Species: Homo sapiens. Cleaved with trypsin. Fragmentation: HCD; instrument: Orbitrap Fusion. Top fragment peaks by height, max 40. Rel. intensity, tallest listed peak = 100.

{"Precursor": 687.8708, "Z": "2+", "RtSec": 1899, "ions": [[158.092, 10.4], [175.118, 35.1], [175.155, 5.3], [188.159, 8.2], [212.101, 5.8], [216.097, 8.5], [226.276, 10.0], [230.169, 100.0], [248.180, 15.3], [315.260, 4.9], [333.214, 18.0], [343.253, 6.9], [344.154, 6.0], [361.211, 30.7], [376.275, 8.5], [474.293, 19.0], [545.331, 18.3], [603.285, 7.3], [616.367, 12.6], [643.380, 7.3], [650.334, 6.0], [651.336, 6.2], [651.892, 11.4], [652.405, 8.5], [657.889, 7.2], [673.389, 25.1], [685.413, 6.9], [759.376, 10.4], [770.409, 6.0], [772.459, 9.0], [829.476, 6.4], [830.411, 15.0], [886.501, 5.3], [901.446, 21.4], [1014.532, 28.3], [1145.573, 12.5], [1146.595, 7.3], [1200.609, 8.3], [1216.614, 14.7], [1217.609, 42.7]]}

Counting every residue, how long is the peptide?
Length: 12 residues.

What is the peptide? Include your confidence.
[+229.1629]-MLAAGVGGQGER - almost certain, 99%

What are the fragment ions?
y1-NH3 (158.092); y1 (175.118); intact tag (230.169); a1 (333.214); y3-NH3 (344.154); b1 (361.211); b2 (474.293); b3 (545.331); y6 (603.285); b4 (616.367); b5 (673.389); y8 (759.376); b6 (772.459); b7 (829.476); y9 (830.411); b8 (886.501); y10 (901.446); y11 (1014.532)